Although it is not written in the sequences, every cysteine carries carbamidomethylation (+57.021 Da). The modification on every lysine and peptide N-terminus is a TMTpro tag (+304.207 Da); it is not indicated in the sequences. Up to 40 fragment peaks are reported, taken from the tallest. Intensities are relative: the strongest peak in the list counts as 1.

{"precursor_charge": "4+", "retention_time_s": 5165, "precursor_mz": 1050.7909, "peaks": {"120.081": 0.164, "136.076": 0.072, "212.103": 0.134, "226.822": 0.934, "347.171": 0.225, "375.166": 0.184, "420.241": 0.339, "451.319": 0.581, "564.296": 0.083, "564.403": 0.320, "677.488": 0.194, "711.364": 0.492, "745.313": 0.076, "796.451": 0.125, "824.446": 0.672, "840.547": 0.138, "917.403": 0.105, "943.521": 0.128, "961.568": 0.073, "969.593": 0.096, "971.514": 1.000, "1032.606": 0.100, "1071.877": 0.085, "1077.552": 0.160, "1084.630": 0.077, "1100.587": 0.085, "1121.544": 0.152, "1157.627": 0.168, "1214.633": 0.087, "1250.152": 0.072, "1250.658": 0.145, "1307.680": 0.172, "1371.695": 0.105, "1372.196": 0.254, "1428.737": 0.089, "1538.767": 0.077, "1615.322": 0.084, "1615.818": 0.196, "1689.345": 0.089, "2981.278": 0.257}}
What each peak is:
| m/z | ion |
|---|---|
| 451.319 | y1+ |
| 564.403 | y2+ |
| 677.488 | y3+ |
| 840.547 | y4+ |
| 969.593 | y5+ |
| 1084.630 | y6+ |
| 1100.587 | y16++ |
| 1214.633 | y18++ |
| 1250.152 | y19++ |
| 1371.695 | y21++ |
| 1615.322 | y26++ |
| 420.241 | b1+ |
| 564.296 | b3+ |
| 711.364 | b4+ |
| 824.446 | b5+ |
| 971.514 | b6+ |
| 796.451 | a5+ |
| 943.521 | a6+ |
| 212.103 | int(PGG) |
| 375.166 | int(PGGY) |
| 120.081 | immonium F |
| 136.076 | immonium Y |
| 1250.658 | y19++ M+1 |
| 1372.196 | y21++ M+1 |
| 1615.818 | y26++ M+1 |
Best hit: N[Deamidated]GSFLFPGGYIENADLSSYRPITSHSDEYLIK
Assignment confidence: fairly high
Modified residues: deamidation on N1
Chemical formula: C179[13C]14H289N41[15N]4O59
Intensity explained: 68%
Bond coverage: 15 of 31

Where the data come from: Protein cleavage by trypsin. The mass spectrometer was Orbitrap Fusion Lumos.